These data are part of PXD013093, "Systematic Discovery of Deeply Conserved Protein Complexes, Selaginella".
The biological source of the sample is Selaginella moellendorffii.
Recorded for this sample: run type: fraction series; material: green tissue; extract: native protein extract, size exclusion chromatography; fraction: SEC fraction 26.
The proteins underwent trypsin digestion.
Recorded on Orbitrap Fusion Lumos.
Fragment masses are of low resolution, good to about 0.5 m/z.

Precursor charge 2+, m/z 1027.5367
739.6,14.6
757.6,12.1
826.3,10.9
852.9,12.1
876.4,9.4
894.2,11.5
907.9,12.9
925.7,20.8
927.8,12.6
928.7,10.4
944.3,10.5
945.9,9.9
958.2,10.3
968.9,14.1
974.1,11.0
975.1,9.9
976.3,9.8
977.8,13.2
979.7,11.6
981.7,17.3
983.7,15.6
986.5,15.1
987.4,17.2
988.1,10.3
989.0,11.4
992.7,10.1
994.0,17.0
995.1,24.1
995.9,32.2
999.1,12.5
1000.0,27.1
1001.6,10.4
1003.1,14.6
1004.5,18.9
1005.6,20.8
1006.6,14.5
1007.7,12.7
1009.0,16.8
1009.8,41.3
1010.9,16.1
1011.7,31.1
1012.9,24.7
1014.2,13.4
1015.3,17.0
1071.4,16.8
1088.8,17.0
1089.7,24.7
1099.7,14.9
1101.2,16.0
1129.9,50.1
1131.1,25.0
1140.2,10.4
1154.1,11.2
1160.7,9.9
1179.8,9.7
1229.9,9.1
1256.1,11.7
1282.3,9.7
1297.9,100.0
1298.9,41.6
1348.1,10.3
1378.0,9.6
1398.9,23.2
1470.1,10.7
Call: ALTAEVATPAPPTLATEDGTK
Posterior probability: 60%
Runners-up: none close
Precursor neutral mass: 2053.059 Da
Interpreted peaks: 1297.9 -> y13; 1129.9 -> y11; 1298.9 -> y13 13C; 1398.9 -> y14; 925.7 -> b10; 739.6 -> b8-H2O; 757.6 -> b8; 1470.1 -> y15